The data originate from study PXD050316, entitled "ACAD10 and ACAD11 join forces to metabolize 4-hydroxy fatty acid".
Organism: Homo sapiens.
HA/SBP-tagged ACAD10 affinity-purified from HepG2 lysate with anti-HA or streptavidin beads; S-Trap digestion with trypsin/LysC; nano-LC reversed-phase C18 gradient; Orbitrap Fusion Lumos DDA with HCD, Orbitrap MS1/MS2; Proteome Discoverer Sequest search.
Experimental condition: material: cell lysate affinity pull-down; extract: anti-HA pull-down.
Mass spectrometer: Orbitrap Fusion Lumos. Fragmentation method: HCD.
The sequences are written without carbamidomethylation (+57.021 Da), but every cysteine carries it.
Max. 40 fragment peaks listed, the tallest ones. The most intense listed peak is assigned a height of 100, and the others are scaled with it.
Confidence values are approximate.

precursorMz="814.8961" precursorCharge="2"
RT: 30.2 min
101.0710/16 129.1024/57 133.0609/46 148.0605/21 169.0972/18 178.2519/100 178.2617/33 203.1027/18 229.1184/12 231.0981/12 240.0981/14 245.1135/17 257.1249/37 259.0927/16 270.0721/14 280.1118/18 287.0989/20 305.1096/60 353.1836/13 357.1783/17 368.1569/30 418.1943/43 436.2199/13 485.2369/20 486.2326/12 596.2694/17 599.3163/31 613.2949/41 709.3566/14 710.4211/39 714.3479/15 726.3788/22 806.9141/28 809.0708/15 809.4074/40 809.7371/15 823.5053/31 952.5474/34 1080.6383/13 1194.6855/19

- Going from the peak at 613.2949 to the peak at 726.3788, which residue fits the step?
  gap=113.0839; residue=leucine or isoleucine (L/I); residue mass=113.0841

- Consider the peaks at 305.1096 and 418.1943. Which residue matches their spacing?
  Observed difference: 113.0847. Matching residue: leucine or isoleucine (L/I). Residue mass: 113.0841.

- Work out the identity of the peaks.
  y1 = 133.0609 | y3 = 305.1096 | y4 = 418.1943 | b2 = 229.1184 | b3 = 357.1783 | b4 = 485.2369 | b5 = 613.2949 | b6 = 726.3788 | y3-H2O = 287.0989 | b5-NH3 = 596.2694 | b6-NH3 = 709.3566 | int TQQQ = 486.2326 | Imm-Q = 101.0710

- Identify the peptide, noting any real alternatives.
  IDQQQLTQQQLN(deam)GN [fairly confident]

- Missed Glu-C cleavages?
  None present.